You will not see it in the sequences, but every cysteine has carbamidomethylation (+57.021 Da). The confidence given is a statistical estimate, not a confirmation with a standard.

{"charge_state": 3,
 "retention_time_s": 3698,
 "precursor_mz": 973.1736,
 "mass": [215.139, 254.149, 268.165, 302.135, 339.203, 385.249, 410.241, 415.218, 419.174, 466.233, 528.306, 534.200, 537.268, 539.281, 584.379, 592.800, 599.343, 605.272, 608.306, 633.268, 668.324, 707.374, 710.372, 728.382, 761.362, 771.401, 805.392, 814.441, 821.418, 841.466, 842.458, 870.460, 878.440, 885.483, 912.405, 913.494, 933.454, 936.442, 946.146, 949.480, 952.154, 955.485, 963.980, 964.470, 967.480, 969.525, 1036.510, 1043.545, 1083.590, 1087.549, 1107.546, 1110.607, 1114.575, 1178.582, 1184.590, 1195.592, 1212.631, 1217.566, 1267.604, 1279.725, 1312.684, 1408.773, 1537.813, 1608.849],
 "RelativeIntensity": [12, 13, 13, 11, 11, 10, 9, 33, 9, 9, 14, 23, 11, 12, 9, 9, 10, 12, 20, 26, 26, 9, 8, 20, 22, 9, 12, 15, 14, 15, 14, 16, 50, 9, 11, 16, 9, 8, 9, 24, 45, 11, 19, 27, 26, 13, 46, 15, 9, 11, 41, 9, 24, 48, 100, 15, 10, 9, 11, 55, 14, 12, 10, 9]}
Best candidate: LTEAIAELQKPSSASNVAASAGNVAAM[Oxidation]ATK, secure
Modifications: oxidation on M27 | Mass error: +4.4 ppm | Bonds covered: 17 of 29 | Taxon: Ectocarpus siliculosus | Measured neutral mass: 2916.499 Da | Order not shown by the fragments: L1-T2, E3-A4, K10-V17, M27-K30
Fragment annotation: {"215.139": "b2", "302.135": "internal-TEA", "415.218": "b4", "466.233": "y4", "528.306": "b5", "537.268": "y5", "599.343": "b6", "608.306": "y6", "707.374": "y7", "710.372": "b7-H2O", "728.382": "b7", "814.441": "y9-CH4SO", "821.418": "y8", "841.466": "b8", "870.460": "b17++", "878.440": "y9", "885.483": "y10-CH4SO", "949.480": "y10", "969.525": "b9", "1036.510": "y11", "1043.545": "y12-CH4SO", "1107.546": "y12", "1178.582": "y13", "1195.592": "y25++"}

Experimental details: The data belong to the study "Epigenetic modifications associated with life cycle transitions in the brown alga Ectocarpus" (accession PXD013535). The material is from Ectocarpus siliculosus. Histones acid-extracted from isolated nuclei, TCA-precipitated, separated on 14% SDS-PAGE; bands excised and digested with trypsin/LysC (or chymotrypsin, ArgC, elastase); nanoLC-MS/MS on Q Exactive HF-X or TripleTOF 6600, Mascot search. Sample details: strain: Ec32; material: histones from isolated nuclei; extract: acid-extracted histones, SDS-PAGE gel band, protease digest. The digestion used trypsin. For these measurements the instrument was Q Exactive HF-X and fragmentation was done by HCD.